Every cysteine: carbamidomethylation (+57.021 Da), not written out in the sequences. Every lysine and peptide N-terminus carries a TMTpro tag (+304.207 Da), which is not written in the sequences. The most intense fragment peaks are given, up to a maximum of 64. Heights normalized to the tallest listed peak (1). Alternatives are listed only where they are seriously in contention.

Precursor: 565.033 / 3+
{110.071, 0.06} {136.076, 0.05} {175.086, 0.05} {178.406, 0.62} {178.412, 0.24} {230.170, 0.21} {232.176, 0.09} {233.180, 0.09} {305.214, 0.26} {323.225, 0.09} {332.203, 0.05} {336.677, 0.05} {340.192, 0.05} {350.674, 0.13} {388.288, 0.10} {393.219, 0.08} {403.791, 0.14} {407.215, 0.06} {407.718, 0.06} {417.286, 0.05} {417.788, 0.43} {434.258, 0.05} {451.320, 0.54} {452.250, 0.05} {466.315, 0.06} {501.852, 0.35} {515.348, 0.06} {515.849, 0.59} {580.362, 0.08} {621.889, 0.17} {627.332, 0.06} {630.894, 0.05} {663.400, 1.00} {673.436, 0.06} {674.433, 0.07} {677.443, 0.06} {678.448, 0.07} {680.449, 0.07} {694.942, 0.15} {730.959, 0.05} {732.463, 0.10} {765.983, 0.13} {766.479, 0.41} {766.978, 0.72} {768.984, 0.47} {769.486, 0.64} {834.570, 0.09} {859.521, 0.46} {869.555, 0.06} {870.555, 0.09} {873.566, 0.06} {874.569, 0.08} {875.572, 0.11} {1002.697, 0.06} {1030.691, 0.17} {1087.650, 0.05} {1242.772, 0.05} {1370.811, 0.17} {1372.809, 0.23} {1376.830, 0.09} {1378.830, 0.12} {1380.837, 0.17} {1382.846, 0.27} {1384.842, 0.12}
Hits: {"PKPVPDK": "likely, 65%"}
Labelled peaks: [(305.21, "whole tag"), (332.20, "y_3²⁺"), (417.79, "b_2²⁺"), (451.32, "y_1"), (466.32, "b_3²⁺"), (515.85, "b_4²⁺"), (621.89, "b_6²⁺"), (663.40, "y_3"), (834.57, "b_2"), (859.52, "y_5"), (1002.70, "a_4"), (1030.69, "b_4"), (1242.77, "b_6")]

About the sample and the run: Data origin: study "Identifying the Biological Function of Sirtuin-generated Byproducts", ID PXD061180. Sampled organism(s): Homo sapiens. Experimental condition: strain: HCT116; material: cell lysate; extract: soluble fraction after 48-58 °C heat gradient; multiplexed treatments: water control, O-acetyl-ADP-ribose, ADP-ribose, nicotinamide, NAD, AMP (1 mM each). Digested with trypsin. Mass spectrometer: Orbitrap Fusion Lumos. Fragmentation method: HCD.